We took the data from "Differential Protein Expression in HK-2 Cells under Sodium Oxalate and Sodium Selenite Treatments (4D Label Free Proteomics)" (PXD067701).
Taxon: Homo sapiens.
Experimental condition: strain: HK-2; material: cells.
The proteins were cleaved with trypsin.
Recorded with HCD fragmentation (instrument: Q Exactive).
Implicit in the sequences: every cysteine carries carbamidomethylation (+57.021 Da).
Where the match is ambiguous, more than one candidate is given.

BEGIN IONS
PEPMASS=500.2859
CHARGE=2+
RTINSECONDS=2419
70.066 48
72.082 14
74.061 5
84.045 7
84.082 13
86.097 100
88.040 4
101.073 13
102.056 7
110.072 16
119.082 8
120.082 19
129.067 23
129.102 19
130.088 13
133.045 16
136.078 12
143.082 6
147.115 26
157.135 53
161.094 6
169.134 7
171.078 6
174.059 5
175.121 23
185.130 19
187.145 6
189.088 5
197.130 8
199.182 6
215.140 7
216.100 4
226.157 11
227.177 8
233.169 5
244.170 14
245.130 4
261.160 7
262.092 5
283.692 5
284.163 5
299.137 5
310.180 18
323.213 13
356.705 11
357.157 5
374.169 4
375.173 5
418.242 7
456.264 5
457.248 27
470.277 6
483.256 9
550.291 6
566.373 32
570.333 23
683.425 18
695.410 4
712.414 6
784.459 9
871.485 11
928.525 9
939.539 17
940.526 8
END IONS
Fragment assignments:
* 147.115 = y1 +K
* 310.180 = y2 +Y
* 457.248 = y3 +F
* 570.333 = y4 +I
* 683.425 = y5 +L
* 784.459 = y6 +T
* 928.525 = y8 +GS
* 129.067 = b2 +AG
* 216.100 = b3 +S
* 129.102 = y1-H2O
* 130.088 = y1-NH3
* 299.137 = b4-H2O
* 101.073 = a2
* 74.061 = imm. T
* 84.082 = imm. K-NH3
* 86.097 = imm. L/I
* 120.082 = imm. F
* 136.078 = imm. Y
Candidate: AGSTLIFYK
Posterior probability: 99%
Alternatives: nothing close
PTMs: none
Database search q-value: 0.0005
Observed mass: 998.557 Da